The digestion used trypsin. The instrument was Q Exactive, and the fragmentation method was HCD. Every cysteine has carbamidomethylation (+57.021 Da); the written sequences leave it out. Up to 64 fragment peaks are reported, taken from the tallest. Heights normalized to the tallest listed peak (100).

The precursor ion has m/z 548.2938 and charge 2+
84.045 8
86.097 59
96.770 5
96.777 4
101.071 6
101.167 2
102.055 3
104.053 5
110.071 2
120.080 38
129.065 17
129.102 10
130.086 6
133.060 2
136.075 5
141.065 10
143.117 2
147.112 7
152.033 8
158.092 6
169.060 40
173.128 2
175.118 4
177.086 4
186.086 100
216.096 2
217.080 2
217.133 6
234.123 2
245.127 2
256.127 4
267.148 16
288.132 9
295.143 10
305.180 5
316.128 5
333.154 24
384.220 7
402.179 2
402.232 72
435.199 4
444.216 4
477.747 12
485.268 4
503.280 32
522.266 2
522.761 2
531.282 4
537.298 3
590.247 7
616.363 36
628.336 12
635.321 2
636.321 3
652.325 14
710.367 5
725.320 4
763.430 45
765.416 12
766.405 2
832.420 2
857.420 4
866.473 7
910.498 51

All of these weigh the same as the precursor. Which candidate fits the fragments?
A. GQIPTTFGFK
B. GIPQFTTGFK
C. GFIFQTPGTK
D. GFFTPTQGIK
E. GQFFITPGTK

Answer: E
Match counts for b and y ions: 3 for A, 1 for B, 4 for C, 1 for D and 9 for E.

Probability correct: 99%
Peaks accounted for: imm Q-17 84.045, imm L/I 86.097, imm Q 101.071, imm F 120.080, y1-18 129.102, y1-17 130.086, y1 147.112, a2 158.092, b2-17 169.060, b2 186.086, int TPG 256.127, int FF-28 267.148, int FF 295.143, y3 305.180, b3-17 316.128, b3 333.154, y4-18 384.220, y4 402.232, y5-18 485.268, y5 503.280, y6 616.363, y7 763.430, y8 910.498